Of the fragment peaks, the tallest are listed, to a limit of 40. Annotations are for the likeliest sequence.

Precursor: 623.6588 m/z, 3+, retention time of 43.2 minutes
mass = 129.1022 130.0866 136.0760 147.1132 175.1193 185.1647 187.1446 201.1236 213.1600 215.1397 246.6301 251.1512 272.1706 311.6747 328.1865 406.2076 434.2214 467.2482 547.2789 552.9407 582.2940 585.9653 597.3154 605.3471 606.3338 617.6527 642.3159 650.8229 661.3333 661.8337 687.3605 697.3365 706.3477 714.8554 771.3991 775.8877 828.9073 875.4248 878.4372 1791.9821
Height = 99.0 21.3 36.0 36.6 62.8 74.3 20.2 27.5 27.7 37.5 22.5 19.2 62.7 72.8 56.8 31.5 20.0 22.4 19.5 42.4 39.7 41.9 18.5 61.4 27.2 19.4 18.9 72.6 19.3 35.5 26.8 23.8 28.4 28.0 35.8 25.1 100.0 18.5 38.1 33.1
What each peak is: 175.1193 (y1 +R), 311.6747 (y5++), 467.2482 (y8++ +VPD), 582.2940 (y10++ +TE), 650.8229 (y11++ +H), 714.8554 (y12++ +Q), 771.3991 (y13++ +L), 828.9073 (y14++ +D), 552.9407 (y14+++), 878.4372 (y15++ +V), 585.9653 (y15+++), 213.1600 (b2 +IV), 328.1865 (b3 +D), 642.3159 (y11-NH3++), 185.1647 (a2), 617.6527 (parent-H2O+++), 136.0760 (imm. Y)
Match: IVDLQHTEVPDAYRGR (prob. 99%)
Mods: none
Chemical formula: C81H129N25O26
Error: +0.3 ppm
Intensity explained: 52%
Bonds covered: 9 of 15
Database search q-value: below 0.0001
Protein: Protein NATD1 (NATD1, Q8N6N6)
Residues: 52-67
Protein's organism: Homo sapiens
Precursor neutral mass: 1867.955 Da
Order not shown by the fragments: T7-E8, V9-D11, A12-G15

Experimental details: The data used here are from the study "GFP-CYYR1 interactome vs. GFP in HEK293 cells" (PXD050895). The sample under study is from Homo sapiens. Recorded for this sample: strain: HEK293; material: cell lysate; extract: GFP-Trap affinity pull-down. Proteins were subjected to digestion with trypsin. The peptide ions were fragmented by HCD; the mass spectrometer was Q Exactive HF-X.